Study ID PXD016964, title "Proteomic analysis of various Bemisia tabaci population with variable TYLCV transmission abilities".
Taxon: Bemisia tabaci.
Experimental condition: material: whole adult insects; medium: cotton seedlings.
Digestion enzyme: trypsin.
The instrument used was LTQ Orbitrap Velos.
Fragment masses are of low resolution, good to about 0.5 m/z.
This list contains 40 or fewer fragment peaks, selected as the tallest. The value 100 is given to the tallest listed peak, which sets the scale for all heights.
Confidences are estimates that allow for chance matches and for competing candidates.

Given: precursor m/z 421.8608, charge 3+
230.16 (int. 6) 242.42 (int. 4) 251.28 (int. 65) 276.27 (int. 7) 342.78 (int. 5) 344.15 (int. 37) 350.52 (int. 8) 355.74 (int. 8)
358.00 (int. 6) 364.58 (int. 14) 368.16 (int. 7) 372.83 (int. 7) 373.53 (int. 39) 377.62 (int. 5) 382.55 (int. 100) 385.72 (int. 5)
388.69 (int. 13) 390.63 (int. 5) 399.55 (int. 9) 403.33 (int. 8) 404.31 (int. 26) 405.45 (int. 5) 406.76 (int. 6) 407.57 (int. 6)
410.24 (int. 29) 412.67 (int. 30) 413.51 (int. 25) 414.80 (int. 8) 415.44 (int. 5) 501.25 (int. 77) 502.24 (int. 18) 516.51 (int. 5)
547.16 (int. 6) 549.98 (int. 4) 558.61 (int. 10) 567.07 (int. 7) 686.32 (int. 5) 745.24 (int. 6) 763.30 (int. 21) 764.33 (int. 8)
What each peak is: 276.27: y2, 404.31: y3, 501.25: y4, 251.28: y4++, 230.16: b2, 547.16: b5, 763.30: b7, 382.55: b7++, 558.61: b10++, 405.45: y3 M+1, 502.24: y4 M+1, 764.33: b7 M+1
Putative peptide: TKDSDSEPQKE
Assignment confidence: 0.99
Monoisotopic mass: 1262.5626 Da; Precursor error: -1.6 ppm; Explained intensity: 52%; Bonds covered: 6 of 10; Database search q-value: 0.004; Species: Bemisia tabaci; Order not shown by the fragments: T1-K2, D3-D5, S6-E7